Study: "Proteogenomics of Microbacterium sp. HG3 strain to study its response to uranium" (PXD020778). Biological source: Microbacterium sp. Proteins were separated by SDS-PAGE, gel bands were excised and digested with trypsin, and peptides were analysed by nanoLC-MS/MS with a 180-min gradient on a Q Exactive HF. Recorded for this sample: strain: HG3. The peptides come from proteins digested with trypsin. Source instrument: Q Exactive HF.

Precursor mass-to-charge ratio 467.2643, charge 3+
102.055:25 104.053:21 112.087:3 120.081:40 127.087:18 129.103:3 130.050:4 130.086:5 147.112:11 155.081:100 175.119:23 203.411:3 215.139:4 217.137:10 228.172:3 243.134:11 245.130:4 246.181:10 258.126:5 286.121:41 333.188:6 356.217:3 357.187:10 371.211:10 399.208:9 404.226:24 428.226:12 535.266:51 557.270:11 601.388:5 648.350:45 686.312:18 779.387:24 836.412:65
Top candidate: RAEAEELLEIVK - 90%
Modified residues: none
Monoisotopic mass: 1398.7718 Da
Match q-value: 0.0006
Marked peaks: 102.055 [imm E], 112.087 [imm R-NH3], 129.103 [y1-H2O], 130.086 [y1-NH3], 147.112 [y1], 228.172 [y2-H2O], 246.181 [y2], 357.187 [b3], 428.226 [b4], 557.270 [b5], 601.388 [y5], 686.312 [b6]